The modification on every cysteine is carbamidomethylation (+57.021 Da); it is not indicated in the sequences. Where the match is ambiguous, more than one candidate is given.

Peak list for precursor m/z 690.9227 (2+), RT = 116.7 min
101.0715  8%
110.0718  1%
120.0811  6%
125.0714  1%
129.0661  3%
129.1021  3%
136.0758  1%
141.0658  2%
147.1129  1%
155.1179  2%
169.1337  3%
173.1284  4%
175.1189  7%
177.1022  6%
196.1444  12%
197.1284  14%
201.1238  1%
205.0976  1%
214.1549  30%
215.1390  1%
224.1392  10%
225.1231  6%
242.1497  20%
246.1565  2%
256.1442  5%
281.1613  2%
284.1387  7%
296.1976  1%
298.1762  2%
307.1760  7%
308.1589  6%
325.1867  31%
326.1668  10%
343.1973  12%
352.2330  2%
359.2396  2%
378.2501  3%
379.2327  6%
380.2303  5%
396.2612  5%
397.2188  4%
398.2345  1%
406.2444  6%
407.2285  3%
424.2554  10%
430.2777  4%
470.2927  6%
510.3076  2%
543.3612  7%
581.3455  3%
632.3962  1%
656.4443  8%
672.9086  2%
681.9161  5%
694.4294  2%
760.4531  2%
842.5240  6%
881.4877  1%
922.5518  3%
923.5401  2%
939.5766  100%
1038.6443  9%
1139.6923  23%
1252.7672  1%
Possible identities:
1. QLTVPWLLALAR [99%]
Elemental formula: C66H109N17O15 | Mass error: +1.4 ppm | Bond coverage: 11 of 11 | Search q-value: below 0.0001 | Protein: Uncharacterized protein (MXAN_0144, Q1DFZ6) | Location: 554-565 | Organism: Myxococcus xanthus | Precursor neutral mass: 1379.831 Da | Order taken from the database: none
Annotation: y1 (175.1189) | y2 (246.1565) | y3 (359.2396) | y4 (430.2777) | y5 (543.3612) | y6 (656.4443) | y7 (842.5240) | y8 (939.5766) | y8^2 (470.2927) | y9 (1038.6443) | y10 (1139.6923) | y11 (1252.7672) | b2 (242.1497) | b3 (343.1973) | y8-NH3 (922.5518) | b2-H2O (224.1392) | b2-NH3 (225.1231) | b3-H2O (325.1867) | b3-NH3 (326.1668) | b4-H2O (424.2554) | a1 (101.0715) | a2 (214.1549) | prec-H2O^2 (681.9161) | internal VP-CO (169.1337) | internal TV-CO (173.1284) | internal VP (197.1284) | internal TV (201.1238) | internal LT (215.1390) | internal PW-CO (256.1442) | internal PW (284.1387) | internal TVP (298.1762) | internal PWLL (510.3076) | internal PWLLA (581.3455) | internal PWLLAL (694.4294)

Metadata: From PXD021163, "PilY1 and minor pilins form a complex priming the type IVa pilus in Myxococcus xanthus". Species sampled: Myxococcus xanthus DK 1622. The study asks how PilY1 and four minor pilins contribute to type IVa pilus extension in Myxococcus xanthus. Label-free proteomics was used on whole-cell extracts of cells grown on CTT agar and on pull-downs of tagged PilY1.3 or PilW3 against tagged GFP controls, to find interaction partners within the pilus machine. Conditions of this sample: strain: DK1622 derivative. Digested with trypsin. The instrument in this experiment was Q Exactive.